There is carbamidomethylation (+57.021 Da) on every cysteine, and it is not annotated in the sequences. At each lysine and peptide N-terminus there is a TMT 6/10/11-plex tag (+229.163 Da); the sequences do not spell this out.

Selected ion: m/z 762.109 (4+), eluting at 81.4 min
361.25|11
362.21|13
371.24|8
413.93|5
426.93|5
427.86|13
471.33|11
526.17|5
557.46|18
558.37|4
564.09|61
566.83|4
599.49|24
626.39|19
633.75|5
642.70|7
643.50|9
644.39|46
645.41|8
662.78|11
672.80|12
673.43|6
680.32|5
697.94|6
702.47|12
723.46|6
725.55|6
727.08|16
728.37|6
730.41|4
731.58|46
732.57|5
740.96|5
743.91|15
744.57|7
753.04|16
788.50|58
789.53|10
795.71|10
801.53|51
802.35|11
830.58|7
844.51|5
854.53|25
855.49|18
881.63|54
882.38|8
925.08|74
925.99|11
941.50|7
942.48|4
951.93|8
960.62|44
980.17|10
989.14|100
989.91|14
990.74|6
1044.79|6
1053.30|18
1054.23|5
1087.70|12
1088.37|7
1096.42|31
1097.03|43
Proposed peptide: MPVSPISQGASWAQEDQQDADEDRR
Confidence: 0.99
Mods: only the fixed ones
Bond coverage: 12 of 24
Observed mass: 3044.407 Da
Order taken from the database: P2-V3, P5-I6, Q14-D16, Q17-R25
Identified fragments: 989.14 [y17²⁺], 925.08 [y15²⁺], 788.50 [y13²⁺], 881.63 [y14²⁺], 801.53 [y21³⁺], 644.39 [b4], 731.58 [y19³⁺], 960.62 [y16²⁺], 1096.42 [y19²⁺], 854.53 [b6], 599.49 [b10²⁺], 626.39 [b4-H2O], 557.46 [b3], 1053.30 [y18²⁺], 753.04 [y12²⁺], 727.08 [b12-H2O²⁺], 743.91 [y12-H2O²⁺], 702.47 [y18³⁺], 1087.70 [y19-H2O²⁺], 361.25 [b1], 980.17 [y17-H2O²⁺], 645.41 [b4 iso1], 941.50 [b7], 723.46 [b5-H2O], 942.48 [b7 iso1], 566.83 [y9²⁺]

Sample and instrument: The sample analysed here came from Homo sapiens. Sample conditions: fraction: 2. Enzymatic digestion was performed using trypsin. Fragmentation: CID; instrument: Orbitrap Fusion Lumos. The fragment scans are low resolution (about ±0.5 m/z).